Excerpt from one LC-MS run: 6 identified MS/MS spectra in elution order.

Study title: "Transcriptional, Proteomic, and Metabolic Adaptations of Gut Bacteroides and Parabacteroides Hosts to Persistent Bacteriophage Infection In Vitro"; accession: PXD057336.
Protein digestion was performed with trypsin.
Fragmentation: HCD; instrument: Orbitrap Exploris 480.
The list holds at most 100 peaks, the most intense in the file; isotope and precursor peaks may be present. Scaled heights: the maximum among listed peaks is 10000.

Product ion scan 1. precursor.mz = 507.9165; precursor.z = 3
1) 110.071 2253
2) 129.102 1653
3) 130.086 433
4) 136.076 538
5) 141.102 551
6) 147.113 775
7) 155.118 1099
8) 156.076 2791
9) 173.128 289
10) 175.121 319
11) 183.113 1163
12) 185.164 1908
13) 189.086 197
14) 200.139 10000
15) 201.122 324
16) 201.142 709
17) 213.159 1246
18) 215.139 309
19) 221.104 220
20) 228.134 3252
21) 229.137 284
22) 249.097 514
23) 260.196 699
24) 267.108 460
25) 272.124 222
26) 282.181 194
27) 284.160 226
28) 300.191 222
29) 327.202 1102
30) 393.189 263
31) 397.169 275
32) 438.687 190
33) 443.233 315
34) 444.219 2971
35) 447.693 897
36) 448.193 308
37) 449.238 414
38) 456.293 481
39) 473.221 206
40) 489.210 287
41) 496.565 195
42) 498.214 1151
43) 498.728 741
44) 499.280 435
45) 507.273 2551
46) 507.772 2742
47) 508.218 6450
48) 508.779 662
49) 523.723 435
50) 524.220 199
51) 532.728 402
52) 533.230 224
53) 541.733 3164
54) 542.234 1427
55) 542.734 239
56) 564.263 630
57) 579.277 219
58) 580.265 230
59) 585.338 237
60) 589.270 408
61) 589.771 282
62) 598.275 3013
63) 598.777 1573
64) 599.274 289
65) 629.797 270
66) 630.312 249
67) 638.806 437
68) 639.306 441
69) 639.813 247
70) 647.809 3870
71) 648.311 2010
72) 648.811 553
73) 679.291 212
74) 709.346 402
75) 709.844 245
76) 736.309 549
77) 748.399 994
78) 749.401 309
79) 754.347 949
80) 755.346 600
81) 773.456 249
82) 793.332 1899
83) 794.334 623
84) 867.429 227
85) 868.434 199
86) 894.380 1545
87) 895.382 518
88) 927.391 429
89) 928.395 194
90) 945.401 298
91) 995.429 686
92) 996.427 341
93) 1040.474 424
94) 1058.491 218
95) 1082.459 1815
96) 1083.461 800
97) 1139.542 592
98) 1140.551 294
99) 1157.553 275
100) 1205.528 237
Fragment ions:
a2: 200.139
y12(2+): 647.809
b2: 228.134
y10(2+): 541.733
y11(2+): 598.275
y1: 156.076
imm H: 110.071
y12(2+) 13C: 648.311
int. IV-28: 185.164
y7: 793.332
y10: 1082.459
y11(2+) 13C: 598.777
y8: 894.380
y10(2+) 13C: 542.234
int. IV: 213.159
int. LS-18: 183.113
y9(2+): 498.214
b3: 327.202
y8(2+): 447.693
y10 13C: 1083.461
a2 13C: 201.142
y9: 995.429
y4: 564.263
y7 13C: 794.334
y12(2+) 13C2: 648.811
y6: 736.309
y8 13C: 895.382
y12-18(2+) 13C: 639.306
y12-18(2+): 638.806
y3: 449.238
y11-18(2+): 589.270
y10-18(2+): 532.728
y9 13C: 996.427
int. LS: 201.122
y8(2+) 13C: 448.193
int. LS-28: 173.128
y11(2+) 13C2: 599.274
y9-18(2+): 489.210
b2 13C: 229.137
y11-18(2+) 13C: 589.771
y7(2+): 397.169
y12-18(2+) 13C2: 639.813
y10(2+) 13C2: 542.734
y10-18(2+) 13C: 533.230
int. VLS: 300.191
y5: 679.291
int. DDRH: 524.220
int. ST: 189.086
int. VLS-18: 282.181
y8-18(2+): 438.687
Candidates, best first:
- NIVLSTTGGDDRHH (very strong)
Monoisotopic mass: 1520.7332 Da | Intensity explained: 62% | Observed mass: 1520.728 Da | Order not fixed by the main ion series: N1-I2, R12-H13

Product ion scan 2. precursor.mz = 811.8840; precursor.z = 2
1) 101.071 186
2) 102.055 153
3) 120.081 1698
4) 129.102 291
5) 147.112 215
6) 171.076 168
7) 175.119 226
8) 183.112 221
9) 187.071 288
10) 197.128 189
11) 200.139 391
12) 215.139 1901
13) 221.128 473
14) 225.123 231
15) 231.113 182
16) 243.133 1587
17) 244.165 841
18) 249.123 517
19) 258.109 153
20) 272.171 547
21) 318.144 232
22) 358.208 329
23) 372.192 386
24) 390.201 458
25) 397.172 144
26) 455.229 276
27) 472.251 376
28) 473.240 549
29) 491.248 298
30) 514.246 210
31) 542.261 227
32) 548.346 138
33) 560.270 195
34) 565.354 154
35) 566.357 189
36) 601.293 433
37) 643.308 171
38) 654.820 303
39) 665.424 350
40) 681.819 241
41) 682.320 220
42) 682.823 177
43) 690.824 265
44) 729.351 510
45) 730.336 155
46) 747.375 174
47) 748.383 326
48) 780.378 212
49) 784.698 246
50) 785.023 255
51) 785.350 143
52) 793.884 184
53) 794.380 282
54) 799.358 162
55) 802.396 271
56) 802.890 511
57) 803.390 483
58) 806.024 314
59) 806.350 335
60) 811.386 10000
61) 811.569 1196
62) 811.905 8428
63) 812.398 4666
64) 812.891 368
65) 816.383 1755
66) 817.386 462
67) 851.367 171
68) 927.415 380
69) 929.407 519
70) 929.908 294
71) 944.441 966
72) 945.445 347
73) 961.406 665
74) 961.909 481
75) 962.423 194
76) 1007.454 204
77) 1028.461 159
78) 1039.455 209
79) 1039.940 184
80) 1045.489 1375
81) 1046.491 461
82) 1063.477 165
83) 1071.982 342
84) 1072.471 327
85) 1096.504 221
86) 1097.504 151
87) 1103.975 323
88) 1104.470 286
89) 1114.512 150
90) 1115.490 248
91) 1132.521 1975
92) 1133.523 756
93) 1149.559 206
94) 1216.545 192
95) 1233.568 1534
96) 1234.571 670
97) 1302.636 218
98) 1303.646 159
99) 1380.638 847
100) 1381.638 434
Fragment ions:
y10: 1132.521
a2: 215.139
y7: 816.383
imm F: 120.081
b2: 243.133
y11: 1233.568
y9: 1045.489
y8: 944.441
y12: 1380.638
y2: 244.165
y10 13C: 1133.523
y11 13C: 1234.571
b4-18: 473.240
int. FT: 249.123
y6: 729.351
int. FT-28: 221.128
y7 13C: 817.386
y9 13C: 1046.491
b3: 390.201
y12 13C: 1381.638
y5: 601.293
b3-18: 372.192
y8-17: 927.415
y4: 472.251
y8 13C: 945.445
y3: 358.208
b4: 491.248
y1-18: 129.102
y12(2+): 690.824
y10-17: 1115.490
y12-18(2+): 681.819
b2-18: 225.123
y12-18(2+) 13C: 682.320
y1: 147.112
y9-18(2+): 514.246
b5-18: 560.270
y11-17: 1216.545
imm Q: 101.071
int. FT-18: 231.113
y12-18(2+) 13C2: 682.823
y7-17: 799.358
y9-17: 1028.461
a1: 102.055
int. QE: 258.109
y10-18: 1114.512
Candidates, best first:
- EIFTSTQSQENNPK (very strong)
Monoisotopic mass: 1621.7584 Da | Intensity explained: 41% | Source protein: Chain length determinant protein (DWX27_05975, A0A3E4L0J0) | Position in protein: 323-336 | Protein's organism: Bacteroides intestinalis | Observed mass: 1621.753 Da | Order not fixed by the main ion series: E1-I2

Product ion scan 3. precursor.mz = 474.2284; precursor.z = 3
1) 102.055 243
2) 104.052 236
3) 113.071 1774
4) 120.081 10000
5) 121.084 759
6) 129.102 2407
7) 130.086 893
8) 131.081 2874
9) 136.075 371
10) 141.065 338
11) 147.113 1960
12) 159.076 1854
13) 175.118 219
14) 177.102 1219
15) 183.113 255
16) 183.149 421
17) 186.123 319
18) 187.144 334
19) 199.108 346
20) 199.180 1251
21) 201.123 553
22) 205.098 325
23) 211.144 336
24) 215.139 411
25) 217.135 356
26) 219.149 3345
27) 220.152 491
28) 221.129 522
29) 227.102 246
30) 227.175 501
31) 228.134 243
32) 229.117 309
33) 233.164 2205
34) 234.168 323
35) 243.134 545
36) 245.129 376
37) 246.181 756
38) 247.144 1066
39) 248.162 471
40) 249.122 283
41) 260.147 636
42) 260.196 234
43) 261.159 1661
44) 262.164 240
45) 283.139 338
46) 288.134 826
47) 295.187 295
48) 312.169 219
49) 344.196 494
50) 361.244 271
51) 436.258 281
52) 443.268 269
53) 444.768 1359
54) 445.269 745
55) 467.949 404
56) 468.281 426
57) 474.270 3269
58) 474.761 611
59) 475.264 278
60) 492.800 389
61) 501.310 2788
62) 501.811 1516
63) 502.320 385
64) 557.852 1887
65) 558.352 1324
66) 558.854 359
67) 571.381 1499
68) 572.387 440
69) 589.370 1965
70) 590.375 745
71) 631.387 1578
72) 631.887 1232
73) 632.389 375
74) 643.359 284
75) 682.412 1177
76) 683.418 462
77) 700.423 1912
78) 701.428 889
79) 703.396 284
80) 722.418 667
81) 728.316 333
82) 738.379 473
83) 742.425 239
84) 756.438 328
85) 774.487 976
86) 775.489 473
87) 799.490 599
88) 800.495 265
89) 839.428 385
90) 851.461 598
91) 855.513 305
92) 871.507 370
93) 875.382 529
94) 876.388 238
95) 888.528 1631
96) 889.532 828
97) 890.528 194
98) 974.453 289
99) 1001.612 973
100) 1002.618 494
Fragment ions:
imm F: 120.081
y1-18: 129.102
y1: 147.113
a2: 177.102
y1-17: 130.086
imm F 13C: 121.084
y7: 875.382
y6: 728.316
b2: 205.098
y8: 974.453
imm E: 102.055
y7 13C: 876.388
Candidates, best first:
- GFIEVFDEEAHK (very strong)
Monoisotopic mass: 1419.6670 Da | Intensity explained: 22% | Observed mass: 1419.663 Da | Order not fixed by the main ion series: G1-F2, I3-E4, D7-H11
Likely co-fragmented peptide: FVEPLITK/2 at m/z 473.78, with b2 247.144, y2 248.162, y3 361.244, y5 571.381, y6 700.423, y7 799.490

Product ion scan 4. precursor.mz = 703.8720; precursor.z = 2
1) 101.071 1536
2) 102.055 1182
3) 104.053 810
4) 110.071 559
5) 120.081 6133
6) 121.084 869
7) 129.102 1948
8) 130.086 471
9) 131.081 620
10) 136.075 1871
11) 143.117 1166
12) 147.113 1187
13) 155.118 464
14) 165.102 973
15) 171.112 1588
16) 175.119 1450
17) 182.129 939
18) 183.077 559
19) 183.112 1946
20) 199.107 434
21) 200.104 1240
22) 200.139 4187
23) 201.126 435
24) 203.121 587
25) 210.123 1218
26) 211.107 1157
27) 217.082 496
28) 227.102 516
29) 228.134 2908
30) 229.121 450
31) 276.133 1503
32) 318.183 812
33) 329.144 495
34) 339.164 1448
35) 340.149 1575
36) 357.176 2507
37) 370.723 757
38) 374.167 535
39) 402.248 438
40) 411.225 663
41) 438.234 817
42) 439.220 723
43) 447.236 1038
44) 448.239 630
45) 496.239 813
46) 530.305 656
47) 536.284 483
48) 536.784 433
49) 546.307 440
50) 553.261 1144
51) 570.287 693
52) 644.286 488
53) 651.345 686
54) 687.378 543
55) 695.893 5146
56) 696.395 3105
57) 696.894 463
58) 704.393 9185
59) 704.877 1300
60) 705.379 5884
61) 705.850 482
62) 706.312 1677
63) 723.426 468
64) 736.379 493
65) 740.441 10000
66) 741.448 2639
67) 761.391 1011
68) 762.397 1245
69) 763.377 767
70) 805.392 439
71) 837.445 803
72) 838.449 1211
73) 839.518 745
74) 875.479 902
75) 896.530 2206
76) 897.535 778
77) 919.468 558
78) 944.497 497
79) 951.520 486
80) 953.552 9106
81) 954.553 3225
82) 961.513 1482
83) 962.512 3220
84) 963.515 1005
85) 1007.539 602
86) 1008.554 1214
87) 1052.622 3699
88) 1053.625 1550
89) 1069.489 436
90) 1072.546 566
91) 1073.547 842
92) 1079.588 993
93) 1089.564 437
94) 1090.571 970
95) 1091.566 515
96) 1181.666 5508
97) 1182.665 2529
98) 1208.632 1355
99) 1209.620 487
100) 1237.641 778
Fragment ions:
imm F: 120.081
y1-18: 129.102
b2: 171.112
imm Q: 101.071
y8: 961.513
y1: 147.113
a2: 143.117
y3: 447.236
y6: 761.391
imm F 13C: 121.084
b3: 318.183
y3 13C: 448.239
y9-17: 1072.546
y8-17: 944.497
y9-18(2+): 536.284
y1-17: 130.086
y4: 546.307
y9: 1089.564
y9-18(2+) 13C: 536.784
Candidates, best first:
- VAFQSINTVNWK (strong)
Monoisotopic mass: 1405.7354 Da | Intensity explained: 15% | Observed mass: 1405.729 Da | Order not fixed by the main ion series: V1-A2, S5-I6, N7-T8, N10-W11

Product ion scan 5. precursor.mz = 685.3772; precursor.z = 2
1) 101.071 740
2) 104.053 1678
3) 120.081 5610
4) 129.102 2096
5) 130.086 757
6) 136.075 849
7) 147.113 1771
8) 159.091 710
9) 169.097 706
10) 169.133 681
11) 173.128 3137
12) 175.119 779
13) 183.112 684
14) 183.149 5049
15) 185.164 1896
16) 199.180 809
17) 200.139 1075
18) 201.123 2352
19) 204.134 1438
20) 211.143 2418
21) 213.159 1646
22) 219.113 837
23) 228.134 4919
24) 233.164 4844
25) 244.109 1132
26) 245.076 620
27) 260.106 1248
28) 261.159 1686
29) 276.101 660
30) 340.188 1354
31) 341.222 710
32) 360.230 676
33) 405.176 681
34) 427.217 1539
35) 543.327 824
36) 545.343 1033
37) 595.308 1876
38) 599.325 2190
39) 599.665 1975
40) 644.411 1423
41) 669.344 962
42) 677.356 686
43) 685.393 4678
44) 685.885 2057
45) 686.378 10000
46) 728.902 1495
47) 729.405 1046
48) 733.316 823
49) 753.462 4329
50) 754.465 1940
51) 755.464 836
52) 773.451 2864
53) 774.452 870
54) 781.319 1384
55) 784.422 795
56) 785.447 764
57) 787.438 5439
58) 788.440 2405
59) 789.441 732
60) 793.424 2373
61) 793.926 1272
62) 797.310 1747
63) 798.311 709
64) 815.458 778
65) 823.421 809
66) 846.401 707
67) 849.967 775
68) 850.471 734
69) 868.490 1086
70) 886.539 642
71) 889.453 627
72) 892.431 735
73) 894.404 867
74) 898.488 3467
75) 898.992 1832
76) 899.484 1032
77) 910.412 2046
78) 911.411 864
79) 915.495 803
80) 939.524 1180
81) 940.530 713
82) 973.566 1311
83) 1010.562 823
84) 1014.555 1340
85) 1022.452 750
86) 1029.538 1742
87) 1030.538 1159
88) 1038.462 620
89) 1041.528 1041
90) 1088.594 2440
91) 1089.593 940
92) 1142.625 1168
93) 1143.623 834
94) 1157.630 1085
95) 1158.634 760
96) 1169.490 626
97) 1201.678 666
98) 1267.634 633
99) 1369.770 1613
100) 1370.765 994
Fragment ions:
y7: 787.438
b2: 228.134
y7 13C: 788.440
y1-18: 129.102
y1: 147.113
y9: 1029.538
imm M: 104.053
y10: 1142.625
y9 13C: 1030.538
a2: 200.139
y10 13C: 1143.623
y8: 915.495
y1-17: 130.086
imm Q: 101.071
y7 13C2: 789.441
Candidates, best first:
- INLNQPMADILK (strong)
Monoisotopic mass: 1368.7435 Da | Intensity explained: 17% | Observed mass: 1368.740 Da | Order not fixed by the main ion series: I1-N2, P6-L11
Likely co-fragmented peptide: IFPIESPAIDSIEVNKVGK/3 at m/z 686.05, with y2 204.134, b2 261.159, y5 545.343, y6 644.411, y7 773.451, b7 784.422, y8 886.539, y9 973.566, y10 1088.594, y11 1201.678, y13 1369.770

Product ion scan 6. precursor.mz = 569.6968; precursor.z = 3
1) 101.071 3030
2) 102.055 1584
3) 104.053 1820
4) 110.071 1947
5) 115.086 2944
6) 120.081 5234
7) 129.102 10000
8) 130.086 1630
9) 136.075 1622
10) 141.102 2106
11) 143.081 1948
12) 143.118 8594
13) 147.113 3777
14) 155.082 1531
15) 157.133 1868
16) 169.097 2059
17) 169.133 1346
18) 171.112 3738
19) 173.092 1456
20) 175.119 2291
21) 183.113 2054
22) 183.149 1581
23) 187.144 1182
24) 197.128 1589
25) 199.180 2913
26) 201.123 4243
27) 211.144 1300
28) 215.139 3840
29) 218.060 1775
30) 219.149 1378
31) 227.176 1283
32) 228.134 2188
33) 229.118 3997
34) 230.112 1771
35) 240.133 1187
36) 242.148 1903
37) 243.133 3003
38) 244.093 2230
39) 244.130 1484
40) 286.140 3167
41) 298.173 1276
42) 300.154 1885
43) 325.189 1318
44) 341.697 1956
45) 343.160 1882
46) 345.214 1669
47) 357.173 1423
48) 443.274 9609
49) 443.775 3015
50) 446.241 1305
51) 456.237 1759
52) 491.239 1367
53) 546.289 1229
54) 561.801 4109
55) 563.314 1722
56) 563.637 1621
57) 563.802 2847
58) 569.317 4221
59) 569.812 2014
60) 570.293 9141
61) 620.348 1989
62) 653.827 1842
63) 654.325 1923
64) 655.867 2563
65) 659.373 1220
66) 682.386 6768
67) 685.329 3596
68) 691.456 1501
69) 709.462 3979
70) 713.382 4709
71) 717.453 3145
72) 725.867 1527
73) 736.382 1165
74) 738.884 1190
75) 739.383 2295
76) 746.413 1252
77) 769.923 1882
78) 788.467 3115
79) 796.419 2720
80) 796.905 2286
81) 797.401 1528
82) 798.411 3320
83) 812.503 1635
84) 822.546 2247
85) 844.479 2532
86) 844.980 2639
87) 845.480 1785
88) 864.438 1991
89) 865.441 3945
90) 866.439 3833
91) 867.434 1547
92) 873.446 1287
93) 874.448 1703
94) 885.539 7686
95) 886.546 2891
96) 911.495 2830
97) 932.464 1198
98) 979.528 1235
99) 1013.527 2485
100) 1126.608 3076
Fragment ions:
y1-18: 129.102
y9(2+): 443.274
a2: 143.118
y9: 885.539
b7: 709.462
y1: 147.113
b2: 171.112
y7: 717.453
y9(2+) 13C: 443.775
y9 13C: 886.546
b8: 822.546
b3-18(2+): 141.102
y1-17: 130.086
b7-18: 691.456
Candidates, best first:
- IGKLPISIPAGVTVTLK (strong)
Monoisotopic mass: 1706.0706 Da | Intensity explained: 24% | Observed mass: 1706.069 Da | Order not fixed by the main ion series: I1-G2, K3-S7, P9-A10, G11-L16